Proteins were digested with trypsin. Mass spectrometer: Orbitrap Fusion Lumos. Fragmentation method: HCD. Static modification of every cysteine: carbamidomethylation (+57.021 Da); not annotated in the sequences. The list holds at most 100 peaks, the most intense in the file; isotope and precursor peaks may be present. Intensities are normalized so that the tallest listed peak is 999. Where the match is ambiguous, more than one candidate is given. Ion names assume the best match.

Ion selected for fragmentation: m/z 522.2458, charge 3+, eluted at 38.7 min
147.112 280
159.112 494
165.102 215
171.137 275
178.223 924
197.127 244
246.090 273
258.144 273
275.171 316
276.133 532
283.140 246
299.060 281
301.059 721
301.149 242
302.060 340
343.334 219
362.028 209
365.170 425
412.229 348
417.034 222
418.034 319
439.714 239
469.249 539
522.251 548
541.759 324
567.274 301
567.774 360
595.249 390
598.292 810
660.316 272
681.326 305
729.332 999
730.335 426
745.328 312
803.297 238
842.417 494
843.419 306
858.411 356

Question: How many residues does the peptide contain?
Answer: Its length is 13 residues.

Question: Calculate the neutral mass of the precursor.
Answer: From (m/z − 1.00728) × 3 we get 1563.716 Da.

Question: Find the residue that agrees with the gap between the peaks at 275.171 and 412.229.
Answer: The gap is 137.058, which matches histidine (H), residue mass 137.059.

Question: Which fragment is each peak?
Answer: y1 at 147.112, b2 at 246.090, y2-17 at 258.144, y2 at 275.171, internal NSV-18 at 283.140, internal NSV at 301.149, y3 at 412.229, y4 at 469.249, y9^2+ at 567.274, y9^2+ 13C at 567.774, y5 at 598.292, y11^2+ at 660.316, y6-64 at 681.326, y6 at 745.328, y7 at 858.411

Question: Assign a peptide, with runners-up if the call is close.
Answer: MNSVFQIM(ox)EGHQK
Posterior probability: 98%
Alternatives: n/a